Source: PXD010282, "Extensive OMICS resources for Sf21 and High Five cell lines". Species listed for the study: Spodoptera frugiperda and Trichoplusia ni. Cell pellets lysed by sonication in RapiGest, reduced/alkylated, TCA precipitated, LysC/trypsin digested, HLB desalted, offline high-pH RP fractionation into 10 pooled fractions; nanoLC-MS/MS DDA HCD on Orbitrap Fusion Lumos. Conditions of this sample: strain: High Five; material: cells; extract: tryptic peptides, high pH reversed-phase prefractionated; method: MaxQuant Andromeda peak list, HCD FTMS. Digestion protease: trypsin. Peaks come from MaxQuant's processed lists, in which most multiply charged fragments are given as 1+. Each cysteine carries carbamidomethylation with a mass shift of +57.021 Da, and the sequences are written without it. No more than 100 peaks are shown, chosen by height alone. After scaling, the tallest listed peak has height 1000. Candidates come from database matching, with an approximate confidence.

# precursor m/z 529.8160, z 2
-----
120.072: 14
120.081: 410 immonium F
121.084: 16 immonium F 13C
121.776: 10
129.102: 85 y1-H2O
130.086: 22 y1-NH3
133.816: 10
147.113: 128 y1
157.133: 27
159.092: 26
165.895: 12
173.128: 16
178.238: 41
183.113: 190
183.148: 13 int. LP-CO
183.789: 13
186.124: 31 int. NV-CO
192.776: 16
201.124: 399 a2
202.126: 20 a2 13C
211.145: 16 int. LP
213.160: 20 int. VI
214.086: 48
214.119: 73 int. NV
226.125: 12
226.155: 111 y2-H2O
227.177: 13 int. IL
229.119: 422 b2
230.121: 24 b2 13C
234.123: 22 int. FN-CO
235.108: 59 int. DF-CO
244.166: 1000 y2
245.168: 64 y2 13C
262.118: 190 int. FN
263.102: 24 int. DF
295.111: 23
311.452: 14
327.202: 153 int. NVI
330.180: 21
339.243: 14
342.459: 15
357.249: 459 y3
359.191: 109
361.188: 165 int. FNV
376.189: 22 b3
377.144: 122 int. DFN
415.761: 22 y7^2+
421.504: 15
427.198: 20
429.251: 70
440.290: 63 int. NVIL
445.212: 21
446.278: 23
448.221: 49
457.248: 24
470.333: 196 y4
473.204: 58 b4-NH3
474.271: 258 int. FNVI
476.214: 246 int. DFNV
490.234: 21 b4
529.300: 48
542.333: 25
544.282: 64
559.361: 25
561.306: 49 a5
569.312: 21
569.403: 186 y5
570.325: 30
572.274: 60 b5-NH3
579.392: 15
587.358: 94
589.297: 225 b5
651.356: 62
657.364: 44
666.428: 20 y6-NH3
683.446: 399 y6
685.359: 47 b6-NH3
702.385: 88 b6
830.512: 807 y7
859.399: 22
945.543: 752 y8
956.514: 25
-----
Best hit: LDFNVILPK [very strong, 99%]
Chemical formula: C51H83N11O13 | Precursor error: +0.3 ppm | Share of listed intensity explained: 85% | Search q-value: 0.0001 | From protein: Antichymotrypsin-1-like isoform X6 (LOC113502733, A0A7E5WHV3) | Taxon: Trichoplusia ni | Measured neutral mass: 1057.617 Da